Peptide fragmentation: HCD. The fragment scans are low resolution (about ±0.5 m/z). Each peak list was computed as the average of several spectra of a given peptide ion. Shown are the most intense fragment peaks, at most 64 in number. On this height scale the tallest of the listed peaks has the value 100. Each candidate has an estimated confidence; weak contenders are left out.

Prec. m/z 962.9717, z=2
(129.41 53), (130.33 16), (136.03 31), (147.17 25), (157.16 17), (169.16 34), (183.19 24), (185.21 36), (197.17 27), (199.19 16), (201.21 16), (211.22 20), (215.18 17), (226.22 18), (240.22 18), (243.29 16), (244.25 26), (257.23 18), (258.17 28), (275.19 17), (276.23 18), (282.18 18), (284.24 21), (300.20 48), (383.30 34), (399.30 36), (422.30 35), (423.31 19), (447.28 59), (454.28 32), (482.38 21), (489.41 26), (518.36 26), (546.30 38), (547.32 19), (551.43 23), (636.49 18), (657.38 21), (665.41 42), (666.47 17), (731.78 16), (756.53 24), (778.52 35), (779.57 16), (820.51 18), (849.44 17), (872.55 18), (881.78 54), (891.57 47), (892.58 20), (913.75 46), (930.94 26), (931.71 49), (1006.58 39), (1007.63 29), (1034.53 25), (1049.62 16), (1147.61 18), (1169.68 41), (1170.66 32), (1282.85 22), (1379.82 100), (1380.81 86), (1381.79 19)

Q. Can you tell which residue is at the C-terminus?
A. K (lysine).

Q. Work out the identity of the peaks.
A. imm Y (136.03), y1 (147.17), a2 (169.16), b2 (197.17), y2-H2O (257.23), y2-NH3 (258.17), y2 (275.19), b3 (284.24), b4 (399.30), y3 (422.30), a5 (518.36), b5 (546.30), b5 isotope (547.32), y4 (551.43), y5 (665.41), y5 isotope (666.47), b7 (756.53), y6 (778.52), y6 isotope (779.57), y7 (891.57), y7 isotope (892.58), y15^2+ (913.75), y8 (1006.58), y8 isotope (1007.63), b9 (1034.53), b10 (1147.61), y9 (1169.68), y9 isotope (1170.66), y10 (1282.85), y11 (1379.82), y11 isotope (1380.81)

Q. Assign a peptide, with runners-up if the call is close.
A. {"VPSDM(+15.99)PLYDILNEFQK": "confident, 99%"}